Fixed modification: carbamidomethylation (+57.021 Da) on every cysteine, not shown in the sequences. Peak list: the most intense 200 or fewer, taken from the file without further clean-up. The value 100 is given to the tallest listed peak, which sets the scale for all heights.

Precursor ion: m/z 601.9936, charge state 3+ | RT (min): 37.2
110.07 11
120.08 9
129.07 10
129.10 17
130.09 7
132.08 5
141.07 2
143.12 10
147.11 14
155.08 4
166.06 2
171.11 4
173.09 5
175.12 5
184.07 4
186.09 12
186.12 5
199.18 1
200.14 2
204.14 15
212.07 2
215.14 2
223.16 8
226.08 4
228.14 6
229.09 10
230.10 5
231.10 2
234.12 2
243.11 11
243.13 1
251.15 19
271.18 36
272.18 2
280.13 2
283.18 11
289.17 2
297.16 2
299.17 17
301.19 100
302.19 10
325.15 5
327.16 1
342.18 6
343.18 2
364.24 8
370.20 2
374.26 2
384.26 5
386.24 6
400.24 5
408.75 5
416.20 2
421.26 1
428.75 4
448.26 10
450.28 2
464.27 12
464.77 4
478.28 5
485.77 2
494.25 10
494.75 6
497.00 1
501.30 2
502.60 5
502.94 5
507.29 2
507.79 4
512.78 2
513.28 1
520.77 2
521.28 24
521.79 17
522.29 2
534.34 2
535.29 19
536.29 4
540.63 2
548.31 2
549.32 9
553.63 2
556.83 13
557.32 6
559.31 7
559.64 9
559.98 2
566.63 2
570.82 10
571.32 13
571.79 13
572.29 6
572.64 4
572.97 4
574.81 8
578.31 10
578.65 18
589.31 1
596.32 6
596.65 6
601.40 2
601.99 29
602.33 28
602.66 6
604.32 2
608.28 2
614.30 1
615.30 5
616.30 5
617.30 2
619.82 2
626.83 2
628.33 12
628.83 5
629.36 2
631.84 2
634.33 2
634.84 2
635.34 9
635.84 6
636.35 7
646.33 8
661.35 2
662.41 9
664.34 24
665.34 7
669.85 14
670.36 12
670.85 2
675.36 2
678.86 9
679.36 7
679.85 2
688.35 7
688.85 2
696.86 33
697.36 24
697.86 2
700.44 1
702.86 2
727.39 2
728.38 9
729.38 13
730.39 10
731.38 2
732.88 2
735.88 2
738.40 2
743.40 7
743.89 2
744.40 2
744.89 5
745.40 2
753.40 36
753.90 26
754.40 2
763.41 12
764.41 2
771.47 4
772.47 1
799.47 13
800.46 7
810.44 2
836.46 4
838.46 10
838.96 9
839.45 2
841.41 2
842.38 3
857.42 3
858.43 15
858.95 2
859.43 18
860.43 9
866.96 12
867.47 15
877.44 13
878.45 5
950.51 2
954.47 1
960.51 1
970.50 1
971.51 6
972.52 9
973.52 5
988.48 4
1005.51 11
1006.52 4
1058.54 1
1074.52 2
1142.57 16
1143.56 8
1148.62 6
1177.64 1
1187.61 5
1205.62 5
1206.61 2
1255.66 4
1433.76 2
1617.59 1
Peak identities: 301.19 y3, 753.40 y13(2+), 271.18 a4, 696.86 y12(2+), 601.99 precursor(3+), 602.33 precursor(3+) isotope, 753.90 y13(2+) isotope, 697.36 y12(2+) isotope, 521.28 b10(2+), 664.34 y6, 251.15 int(LH), 535.29 y5, 859.43 y8-H2O, 578.65 y16(3+) isotope, 129.10 y1-H2O, 521.79 b10(2+) isotope, 299.17 b4, 1142.57 y10, 867.47 y16(2+) isotope, 204.14 y2, 147.11 y1, 669.85 b13-H2O(2+), 571.32 b11(2+) isotope, 877.44 y8, 571.79 y10(2+), 799.47 b8, 670.36 b13-H2O(2+) isotope, 186.09 b3, 464.27 b9(2+), 866.96 y16(2+), 763.41 y7, 628.33 y11(2+), 283.18 y3-H2O, 1005.51 y9, 243.11 int(QN), 110.07 imm(H), 302.19 y3 isotope, 838.46 y15(2+), 570.82 b11(2+), 578.31 y16(3+), 129.07 b2, 494.25 y9-H2O(2+), 143.12 int(GI-CO), 448.26 y4, 838.96 y15(2+) isotope, 662.41 b7, 549.32 b6, 860.43 y8-H2O isotope, 678.86 b13(2+), 120.08 imm(F), 559.64 y15(3+) isotope, 635.34 b12(2+), 364.24 int(ILH), 223.16 int(LH-CO), 646.33 y6-H2O, 679.36 b13(2+) isotope, 130.09 y1-NH3, 800.46 b8 isotope, 636.35 b12(2+) 2nd isotope, 688.35 y12-NH3(2+), 743.40 b14-H2O(2+), 559.31 y15(3+), 665.34 y6 isotope, 342.18 int(QNV), 572.29 y10(2+) isotope, 596.32 precursor-NH3(3+), 635.84 b12(2+) isotope, 596.65 precursor-NH3(3+) isotope, 602.66 precursor(3+) 2nd isotope, 494.75 y9-H2O(2+) isotope, 228.14 int(GGI), 400.24 b8(2+), 878.45 y8 isotope, 628.83 y11(2+) isotope, 186.12 y2-H2O, 744.89 y13-NH3(2+), 988.48 y9-NH3, 1006.52 y9 isotope, 771.47 a8, 1255.66 y11, 536.29 y5 isotope, 171.11 int(GI), 464.77 b9(2+) isotope, 155.08 int(PG), 697.86 y12(2+) 2nd isotope, 688.85 y12-NH3(2+) isotope, 754.40 y13(2+) 2nd isotope, 764.41 y7 isotope, 522.29 b10(2+) 2nd isotope, 272.18 a4 isotope, 619.82 y11-NH3(2+), 745.40 y13-NH3(2+) isotope, 343.18 int(QNV) isotope, 501.30 int(LHIH), 559.98 y15(3+) 2nd isotope, 512.78 b10-NH3(2+), 626.83 b12-NH3(2+), 421.26 int(GILH), 513.28 b10-NH3(2+) isotope
Sequences that fit:
* AGGILHIHQNVESFPGK (0.99)
Molecular formula: C81H126N24O23; Theoretical neutral mass: 1802.9428 Da; Precursor mass error: +9.0 ppm; Share of listed intensity explained: 76%; Measured neutral mass: 1802.959 Da; Residues the ladder does not order: none

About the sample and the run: The sample was prepared from Homo sapiens. Fragmentation by HCD.